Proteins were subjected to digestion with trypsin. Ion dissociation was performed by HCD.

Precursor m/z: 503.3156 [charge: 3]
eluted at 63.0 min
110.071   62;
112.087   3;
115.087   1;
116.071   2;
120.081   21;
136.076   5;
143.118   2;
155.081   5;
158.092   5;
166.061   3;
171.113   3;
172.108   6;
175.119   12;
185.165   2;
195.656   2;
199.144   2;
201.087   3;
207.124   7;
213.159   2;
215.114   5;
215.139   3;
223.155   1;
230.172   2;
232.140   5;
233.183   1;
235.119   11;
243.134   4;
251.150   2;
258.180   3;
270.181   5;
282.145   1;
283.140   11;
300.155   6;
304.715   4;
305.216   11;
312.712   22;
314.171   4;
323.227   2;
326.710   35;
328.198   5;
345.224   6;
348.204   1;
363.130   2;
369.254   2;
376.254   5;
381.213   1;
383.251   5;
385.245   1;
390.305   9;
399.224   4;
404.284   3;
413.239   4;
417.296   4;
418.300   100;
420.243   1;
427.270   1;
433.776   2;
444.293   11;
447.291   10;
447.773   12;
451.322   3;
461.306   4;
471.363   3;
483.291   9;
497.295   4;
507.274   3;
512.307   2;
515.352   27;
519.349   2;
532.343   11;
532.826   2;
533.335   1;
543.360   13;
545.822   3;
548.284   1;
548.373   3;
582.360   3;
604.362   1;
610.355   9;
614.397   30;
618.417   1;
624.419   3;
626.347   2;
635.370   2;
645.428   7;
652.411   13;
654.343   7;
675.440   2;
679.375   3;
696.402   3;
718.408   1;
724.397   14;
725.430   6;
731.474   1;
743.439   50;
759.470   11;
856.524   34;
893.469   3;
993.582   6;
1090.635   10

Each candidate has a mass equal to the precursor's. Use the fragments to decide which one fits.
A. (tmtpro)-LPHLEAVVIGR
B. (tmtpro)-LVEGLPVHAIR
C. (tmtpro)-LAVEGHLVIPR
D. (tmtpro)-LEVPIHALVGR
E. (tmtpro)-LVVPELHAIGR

A, which is (tmtpro)-LPHLEAVVIGR. Series b and y, matched ions: 21 for A, 4 for B, 4 for C, 7 for D and 7 for E.

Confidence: very strong, 99%
Interpreted peaks: 175.119 [y1], 232.140 [y2], 345.224 [y3], 444.293 [y4], 543.360 [y5], 614.397 [y6], 743.439 [y7], 856.524 [y8], 993.582 [y9], 497.295 [y9++], 1090.635 [y10], 545.822 [y10++], 418.300 [b1], 515.352 [b2], 652.411 [b3], 326.710 [b3++], 383.251 [b4++], 447.773 [b5++], 483.291 [b6++], 532.826 [b7++], 582.360 [b8++], 158.092 [y1-NH3], 215.114 [y2-NH3], 328.198 [y3-NH3], 427.270 [y4-NH3], 725.430 [y7-H2O], 390.305 [a1], 624.419 [a3], 143.118 [internal AV-CO], 171.113 [internal AV], 185.165 [internal VI-CO], 199.144 [internal VV], 201.087 [internal EA], 207.124 [internal PH-CO], 213.159 [internal VI], 215.139 [internal LE-CO], 223.155 [internal HL-CO], 235.119 [internal PH], 243.134 [internal LE], 251.150 [internal HL], 270.181 [internal AVV], 282.145 [internal EAV-H2O], 300.155 [internal EAV], 314.171 [internal LEA], 348.204 [internal PHL], 399.224 [internal EAVV], 413.239 [internal LEAV], 548.284 [internal PHLEA], 110.071 [H immonium], 112.087 [R-NH3 immonium], 305.216 [cleaved tag]